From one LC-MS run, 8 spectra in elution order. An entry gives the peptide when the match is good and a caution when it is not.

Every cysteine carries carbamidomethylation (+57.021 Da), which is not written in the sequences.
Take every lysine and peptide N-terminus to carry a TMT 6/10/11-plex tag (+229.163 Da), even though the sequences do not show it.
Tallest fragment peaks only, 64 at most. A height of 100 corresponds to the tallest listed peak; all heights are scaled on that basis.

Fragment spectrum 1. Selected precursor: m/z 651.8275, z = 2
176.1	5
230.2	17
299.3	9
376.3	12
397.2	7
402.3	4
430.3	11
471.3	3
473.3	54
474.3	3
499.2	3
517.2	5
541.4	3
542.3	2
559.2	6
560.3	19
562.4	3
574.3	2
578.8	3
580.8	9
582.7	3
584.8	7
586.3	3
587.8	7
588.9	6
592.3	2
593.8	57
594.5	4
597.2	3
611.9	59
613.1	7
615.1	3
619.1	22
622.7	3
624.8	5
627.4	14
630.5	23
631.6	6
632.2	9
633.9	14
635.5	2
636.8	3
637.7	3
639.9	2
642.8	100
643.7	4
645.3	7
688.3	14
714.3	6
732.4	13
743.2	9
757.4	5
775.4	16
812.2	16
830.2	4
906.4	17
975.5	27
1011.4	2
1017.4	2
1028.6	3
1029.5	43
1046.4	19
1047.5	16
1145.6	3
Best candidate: S(ph)MSGASPK
How sure: 0.99
Also possible: none
Peak assignments:
176.1	5	none
230.2	17	none
299.3	9	none
376.3	12	y1+
397.2	7	b1+
402.3	4	none
430.3	11	b2-H3PO4+
471.3	3	none
473.3	54	y2+
474.3	3	y2+ M+1
499.2	3	none
517.2	5	b3-H3PO4+
541.4	3	none
542.3	2	none
559.2	6	none
560.3	19	y3+
562.4	3	none
574.3	2	b4-H3PO4+
578.8	3	none
580.8	9	none
582.7	3	none
584.8	7	none
586.3	3	none
587.8	7	none
588.9	6	none
592.3	2	none
593.8	57	none
594.5	4	none
597.2	3	b3-H2O+
611.9	59	none
613.1	7	none
615.1	3	b3+
619.1	22	none
622.7	3	none
624.8	5	none
627.4	14	none
630.5	23	none
631.6	6	none
632.2	9	none
633.9	14	none
635.5	2	none
636.8	3	none
637.7	3	none
639.9	2	none
642.8	100	precursor-H2O++
643.7	4	none
645.3	7	b5-H3PO4+
688.3	14	y5+
714.3	6	none
732.4	13	b6-H3PO4+
743.2	9	b5+
757.4	5	y6-H2O+
775.4	16	y6+
812.2	16	b6-H2O+
830.2	4	b6+
906.4	17	y7+
975.5	27	none
1011.4	2	none
1017.4	2	none
1028.6	3	none
1029.5	43	none
1046.4	19	none
1047.5	16	none
1145.6	3	none

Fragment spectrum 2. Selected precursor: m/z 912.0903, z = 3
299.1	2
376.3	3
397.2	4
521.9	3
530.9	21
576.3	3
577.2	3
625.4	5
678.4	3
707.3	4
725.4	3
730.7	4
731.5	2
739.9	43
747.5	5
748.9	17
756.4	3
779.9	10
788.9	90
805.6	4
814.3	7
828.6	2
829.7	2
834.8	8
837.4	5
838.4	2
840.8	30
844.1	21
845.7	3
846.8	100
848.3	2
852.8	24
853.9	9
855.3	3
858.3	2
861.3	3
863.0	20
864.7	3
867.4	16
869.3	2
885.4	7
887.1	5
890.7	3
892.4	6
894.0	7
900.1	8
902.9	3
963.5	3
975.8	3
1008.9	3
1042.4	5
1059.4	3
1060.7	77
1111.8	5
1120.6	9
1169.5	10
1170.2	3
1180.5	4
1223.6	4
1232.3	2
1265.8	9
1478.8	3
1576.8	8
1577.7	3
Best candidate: S(ph)PSHSSSNRPFT(ph)PPTSTGGSK
How sure: 0.95
Also possible: none
Peak assignments:
299.1	2	none
376.3	3	y1+
397.2	4	b1+
521.9	3	none
530.9	21	y9++
576.3	3	b9-H3PO4++
577.2	3	none
625.4	5	none
678.4	3	y5+
707.3	4	b5-H3PO4+
725.4	3	none
730.7	4	none
731.5	2	none
739.9	43	none
747.5	5	none
748.9	17	none
756.4	3	none
779.9	10	none
788.9	90	b12-H3PO4++
805.6	4	none
814.3	7	none
828.6	2	none
829.7	2	none
834.8	8	none
837.4	5	b13-H3PO4++
838.4	2	none
840.8	30	none
844.1	21	none
845.7	3	none
846.8	100	none
848.3	2	none
852.8	24	none
853.9	9	none
855.3	3	none
858.3	2	none
861.3	3	none
863.0	20	none
864.7	3	none
867.4	16	none
869.3	2	none
885.4	7	none
887.1	5	none
890.7	3	none
892.4	6	b6+
894.0	7	none
900.1	8	none
902.9	3	none
963.5	3	y8+
975.8	3	none
1008.9	3	none
1042.4	5	none
1059.4	3	none
1060.7	77	y9+
1111.8	5	none
1120.6	9	y20-H3PO4++
1169.5	10	y20++
1170.2	3	none
1180.5	4	none
1223.6	4	y10-H2O+
1232.3	2	none
1265.8	9	none
1478.8	3	none
1576.8	8	b12-H3PO4+
1577.7	3	b12-H3PO4+ M+1

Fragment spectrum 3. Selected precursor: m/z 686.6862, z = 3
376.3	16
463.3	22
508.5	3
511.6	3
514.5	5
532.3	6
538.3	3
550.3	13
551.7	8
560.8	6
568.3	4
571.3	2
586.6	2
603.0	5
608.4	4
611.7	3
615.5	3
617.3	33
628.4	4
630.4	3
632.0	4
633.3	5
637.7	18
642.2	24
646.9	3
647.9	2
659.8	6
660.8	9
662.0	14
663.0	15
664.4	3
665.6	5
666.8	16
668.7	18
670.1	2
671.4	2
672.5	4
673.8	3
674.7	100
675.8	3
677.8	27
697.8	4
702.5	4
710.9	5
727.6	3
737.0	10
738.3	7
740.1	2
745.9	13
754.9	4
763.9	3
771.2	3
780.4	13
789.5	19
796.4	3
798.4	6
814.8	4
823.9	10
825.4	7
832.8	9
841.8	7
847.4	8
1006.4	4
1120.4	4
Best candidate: SNTPS(ph)PLNLSSTSSK
How sure: 0.90
Also possible: SNT(ph)PSPLNLSSTSSK [0.10]
Localization is not certain.
Peak assignments for the leading candidate:
376.3	16	y1+
463.3	22	y2+
508.5	3	none
511.6	3	none
514.5	5	none
532.3	6	none
538.3	3	none
550.3	13	y3+
551.7	8	none
560.8	6	none
568.3	4	b9-H3PO4++
571.3	2	none
586.6	2	none
603.0	5	none
608.4	4	none
611.7	3	none
615.5	3	none
617.3	33	b9++
628.4	4	none
630.4	3	none
632.0	4	y10++
633.3	5	y4-H2O+
637.7	18	none
642.2	24	none
646.9	3	none
647.9	2	none
659.8	6	none
660.8	9	b10++
662.0	14	none
663.0	15	none
664.4	3	none
665.6	5	none
666.8	16	y11-H3PO4++
668.7	18	none
670.1	2	none
671.4	2	none
672.5	4	none
673.8	3	none
674.7	100	none
675.8	3	none
677.8	27	none
697.8	4	none
702.5	4	none
710.9	5	none
727.6	3	none
737.0	10	none
738.3	7	y5+
740.1	2	none
745.9	13	b12-H2O++
754.9	4	none
763.9	3	y12++
771.2	3	none
780.4	13	none
789.5	19	b13-H2O++
796.4	3	b5+
798.4	6	b13++
814.8	4	none
823.9	10	none
825.4	7	y6+
832.8	9	b14-H2O++
841.8	7	b14++
847.4	8	none
1006.4	4	b7+
1120.4	4	b8+

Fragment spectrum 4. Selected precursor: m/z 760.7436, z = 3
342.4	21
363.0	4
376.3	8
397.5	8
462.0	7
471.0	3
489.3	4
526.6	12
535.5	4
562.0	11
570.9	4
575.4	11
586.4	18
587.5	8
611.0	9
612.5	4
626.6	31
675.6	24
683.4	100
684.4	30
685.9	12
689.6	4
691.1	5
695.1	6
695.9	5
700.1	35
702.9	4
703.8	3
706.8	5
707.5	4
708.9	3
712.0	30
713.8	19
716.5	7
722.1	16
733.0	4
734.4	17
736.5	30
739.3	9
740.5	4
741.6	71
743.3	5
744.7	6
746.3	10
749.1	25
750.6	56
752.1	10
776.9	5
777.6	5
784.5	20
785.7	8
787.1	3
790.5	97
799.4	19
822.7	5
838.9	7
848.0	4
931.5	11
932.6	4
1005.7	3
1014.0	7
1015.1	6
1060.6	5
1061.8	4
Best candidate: KHS(ph)EEAEFTPPLK
How sure: 0.99
Also possible: none
Peak assignments:
342.4	21	y4++
363.0	4	none
376.3	8	y1+
397.5	8	b3-H3PO4++
462.0	7	b4-H3PO4++
471.0	3	none
489.3	4	y2+
526.6	12	b5-H3PO4++
535.5	4	none
562.0	11	b6-H3PO4++
570.9	4	none
575.4	11	b5++
586.4	18	y3+
587.5	8	none
611.0	9	b6++
612.5	4	none
626.6	31	b7-H3PO4++
675.6	24	b7++
683.4	100	y4+
684.4	30	y4+ M+1
685.9	12	none
689.6	4	none
691.1	5	none
695.1	6	none
695.9	5	none
700.1	35	b8-H3PO4++
702.9	4	none
703.8	3	none
706.8	5	none
707.5	4	b2-NH3+
708.9	3	none
712.0	30	none
713.8	19	none
716.5	7	none
722.1	16	none
733.0	4	none
734.4	17	none
736.5	30	none
739.3	9	none
740.5	4	none
741.6	71	none
743.3	5	none
744.7	6	none
746.3	10	none
749.1	25	b8++
750.6	56	b9-H3PO4++
752.1	10	none
776.9	5	none
777.6	5	none
784.5	20	y5+
785.7	8	y5+ M+1
787.1	3	none
790.5	97	b9-H2O++
799.4	19	none
822.7	5	none
838.9	7	none
848.0	4	none
931.5	11	y6+
932.6	4	y6+ M+1
1005.7	3	none
1014.0	7	none
1015.1	6	none
1060.6	5	y7+
1061.8	4	none

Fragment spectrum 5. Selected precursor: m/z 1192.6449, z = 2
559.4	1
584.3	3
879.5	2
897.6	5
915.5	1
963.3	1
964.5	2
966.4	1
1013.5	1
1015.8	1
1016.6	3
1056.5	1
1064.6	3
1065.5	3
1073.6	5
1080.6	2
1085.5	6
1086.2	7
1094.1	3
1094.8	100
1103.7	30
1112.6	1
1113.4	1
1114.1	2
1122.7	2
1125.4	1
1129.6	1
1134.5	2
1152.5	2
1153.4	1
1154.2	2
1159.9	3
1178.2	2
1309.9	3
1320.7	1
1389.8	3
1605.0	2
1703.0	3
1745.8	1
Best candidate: ERS(ph)PALKS(ph)PLQSVVVR
How sure: 0.80
Also possible: ERS(ph)PALKSPLQS(ph)VVVR [0.10]
Localization is not certain.
Peak assignments for the leading candidate:
559.4	1	y5+
584.3	3	b3-H3PO4+
879.5	2	y8-H2O+
897.6	5	y8+
915.5	1	none
963.3	1	none
964.5	2	none
966.4	1	none
1013.5	1	none
1015.8	1	none
1016.6	3	none
1056.5	1	none
1064.6	3	y9+
1065.5	3	none
1073.6	5	none
1080.6	2	none
1085.5	6	none
1086.2	7	none
1094.1	3	none
1094.8	100	none
1103.7	30	none
1112.6	1	none
1113.4	1	none
1114.1	2	none
1122.7	2	none
1125.4	1	none
1129.6	1	none
1134.5	2	none
1152.5	2	none
1153.4	1	none
1154.2	2	none
1159.9	3	none
1178.2	2	none
1309.9	3	none
1320.7	1	none
1389.8	3	b8-H3PO4+
1605.0	2	y13-H3PO4+
1703.0	3	y13+
1745.8	1	none

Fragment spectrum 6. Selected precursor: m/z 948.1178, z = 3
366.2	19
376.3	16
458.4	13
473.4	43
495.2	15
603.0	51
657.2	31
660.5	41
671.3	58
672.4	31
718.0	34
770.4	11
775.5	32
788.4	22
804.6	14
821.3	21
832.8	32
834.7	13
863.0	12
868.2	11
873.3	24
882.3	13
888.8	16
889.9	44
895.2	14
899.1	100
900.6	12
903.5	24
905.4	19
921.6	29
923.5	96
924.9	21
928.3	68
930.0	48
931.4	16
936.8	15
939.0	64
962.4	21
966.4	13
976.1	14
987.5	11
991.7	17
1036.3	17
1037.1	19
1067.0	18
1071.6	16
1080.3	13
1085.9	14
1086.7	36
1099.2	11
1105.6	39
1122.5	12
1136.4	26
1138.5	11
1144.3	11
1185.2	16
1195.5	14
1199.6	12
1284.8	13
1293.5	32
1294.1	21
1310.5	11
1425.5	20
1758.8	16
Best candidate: VEMYS(ph)GSDDDDDFNKLPK
How sure: 0.80
Also possible: VEMYSGS(ph)DDDDDFNKLPK [0.20]
Localization is not certain.
Peak assignments for the leading candidate:
366.2	19	none
376.3	16	y1+
458.4	13	b2+
473.4	43	y2+
495.2	15	none
603.0	51	y6++
657.2	31	none
660.5	41	y7++
671.3	58	none
672.4	31	none
718.0	34	y8++
770.4	11	none
775.5	32	y9++
788.4	22	none
804.6	14	none
821.3	21	b5-H3PO4+
832.8	32	y10++
834.7	13	none
863.0	12	none
868.2	11	none
873.3	24	none
882.3	13	none
888.8	16	none
889.9	44	none
895.2	14	none
899.1	100	none
900.6	12	none
903.5	24	none
905.4	19	none
921.6	29	none
923.5	96	none
924.9	21	none
928.3	68	none
930.0	48	none
931.4	16	none
936.8	15	none
939.0	64	none
962.4	21	y13++
966.4	13	none
976.1	14	none
987.5	11	none
991.7	17	none
1036.3	17	none
1037.1	19	y14-H2O++
1067.0	18	none
1071.6	16	none
1080.3	13	b15-H3PO4++
1085.9	14	none
1086.7	36	none
1099.2	11	none
1105.6	39	none
1122.5	12	none
1136.4	26	b16-H3PO4++
1138.5	11	none
1144.3	11	y16-H3PO4++
1185.2	16	b17-H3PO4++
1195.5	14	b9-H3PO4+
1199.6	12	none
1284.8	13	none
1293.5	32	b9+
1294.1	21	none
1310.5	11	b10-H3PO4+
1425.5	20	b11-H3PO4+
1758.8	16	none

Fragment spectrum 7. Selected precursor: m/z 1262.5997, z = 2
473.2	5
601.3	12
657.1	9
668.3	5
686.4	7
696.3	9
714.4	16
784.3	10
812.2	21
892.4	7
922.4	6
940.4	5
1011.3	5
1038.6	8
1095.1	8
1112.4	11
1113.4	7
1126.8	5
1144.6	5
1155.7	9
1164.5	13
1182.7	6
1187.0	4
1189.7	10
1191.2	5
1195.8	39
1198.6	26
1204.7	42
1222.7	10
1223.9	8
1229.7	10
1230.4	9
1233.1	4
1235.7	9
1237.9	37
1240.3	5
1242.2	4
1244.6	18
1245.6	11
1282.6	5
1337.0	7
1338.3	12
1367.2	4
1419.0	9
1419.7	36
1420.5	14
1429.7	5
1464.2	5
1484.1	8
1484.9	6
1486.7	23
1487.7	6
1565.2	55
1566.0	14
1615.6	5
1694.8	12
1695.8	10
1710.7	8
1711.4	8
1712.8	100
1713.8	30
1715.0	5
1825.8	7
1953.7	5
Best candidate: SSS(ph)QIPEGFGLTSGGSNYSLAR
How sure: 0.35
Also possible: S(ph)SSQIPEGFGLTSGGSNYSLAR [0.30]; SS(ph)SQIPEGFGLTSGGSNYSLAR [0.25]
Localization is not certain.
Peak assignments for the leading candidate:
473.2	5	b3-H3PO4+
601.3	12	b4-H3PO4+
657.1	9	none
668.3	5	none
686.4	7	none
696.3	9	none
714.4	16	b5-H3PO4+
784.3	10	a5+
812.2	21	b5+
892.4	7	b6-NH3+
922.4	6	none
940.4	5	b7-H3PO4+
1011.3	5	y10+
1038.6	8	b7+
1095.1	8	none
1112.4	11	y11+
1113.4	7	y11+ M+1
1126.8	5	none
1144.6	5	b9-H3PO4+
1155.7	9	none
1164.5	13	none
1182.7	6	none
1187.0	4	none
1189.7	10	none
1191.2	5	none
1195.8	39	none
1198.6	26	none
1204.7	42	none
1222.7	10	none
1223.9	8	none
1229.7	10	none
1230.4	9	none
1233.1	4	none
1235.7	9	none
1237.9	37	none
1240.3	5	none
1242.2	4	none
1244.6	18	none
1245.6	11	none
1282.6	5	none
1337.0	7	none
1338.3	12	none
1367.2	4	none
1419.0	9	none
1419.7	36	none
1420.5	14	none
1429.7	5	y14+
1464.2	5	none
1484.1	8	none
1484.9	6	none
1486.7	23	y15+
1487.7	6	y15+ M+1
1565.2	55	none
1566.0	14	none
1615.6	5	y16+
1694.8	12	y17-H2O+
1695.8	10	y17-H2O+ M+1
1710.7	8	none
1711.4	8	none
1712.8	100	y17+
1713.8	30	y17+ M+1
1715.0	5	none
1825.8	7	y18+
1953.7	5	none

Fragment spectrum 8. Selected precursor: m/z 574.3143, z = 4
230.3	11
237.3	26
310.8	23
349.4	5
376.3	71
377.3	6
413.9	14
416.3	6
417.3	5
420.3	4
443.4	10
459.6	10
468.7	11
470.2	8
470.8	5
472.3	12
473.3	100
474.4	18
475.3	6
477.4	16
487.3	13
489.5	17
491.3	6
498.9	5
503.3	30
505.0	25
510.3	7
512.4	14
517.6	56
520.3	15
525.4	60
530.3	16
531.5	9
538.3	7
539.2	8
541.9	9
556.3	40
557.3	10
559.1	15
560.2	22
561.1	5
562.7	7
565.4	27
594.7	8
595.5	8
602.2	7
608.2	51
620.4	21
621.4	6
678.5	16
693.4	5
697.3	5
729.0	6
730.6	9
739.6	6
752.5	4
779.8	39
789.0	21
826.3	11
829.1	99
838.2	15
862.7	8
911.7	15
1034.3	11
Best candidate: LEPQELS(ph)PLSATVFPK
How sure: 0.90
Also possible: none
Peak assignments:
230.3	11	none
237.3	26	none
310.8	23	y3++
349.4	5	none
376.3	71	y1+
377.3	6	y1+ M+1
413.9	14	none
416.3	6	none
417.3	5	none
420.3	4	none
443.4	10	none
459.6	10	none
468.7	11	none
470.2	8	none
470.8	5	none
472.3	12	b2+
473.3	100	y2+
474.4	18	y2+ M+1
475.3	6	none
477.4	16	none
487.3	13	none
489.5	17	none
491.3	6	none
498.9	5	none
503.3	30	none
505.0	25	none
510.3	7	none
512.4	14	none
517.6	56	none
520.3	15	none
525.4	60	none
530.3	16	none
531.5	9	none
538.3	7	none
539.2	8	none
541.9	9	none
556.3	40	none
557.3	10	none
559.1	15	none
560.2	22	none
561.1	5	none
562.7	7	none
565.4	27	none
594.7	8	y9++
595.5	8	none
602.2	7	none
608.2	51	none
620.4	21	y3+
621.4	6	y3+ M+1
678.5	16	y10++
693.4	5	b10-H2O++
697.3	5	b4+
729.0	6	b11-H2O++
730.6	9	none
739.6	6	b12-H3PO4++
752.5	4	none
779.8	39	none
789.0	21	none
826.3	11	b5+
829.1	99	b13-H2O++
838.2	15	b13++
862.7	8	b14-H3PO4++
911.7	15	none
1034.3	11	none

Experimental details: The sample under study is from Homo sapiens. Conditions of this sample: strain: HEK293T; material: cells; extract: phosphopeptide enrichment (Fe-NTA); fraction: 6. For digestion, trypsin was used. Which instrument and fragmentation? Orbitrap Fusion Lumos and CID. The fragment scans are low resolution (about ±0.5 m/z).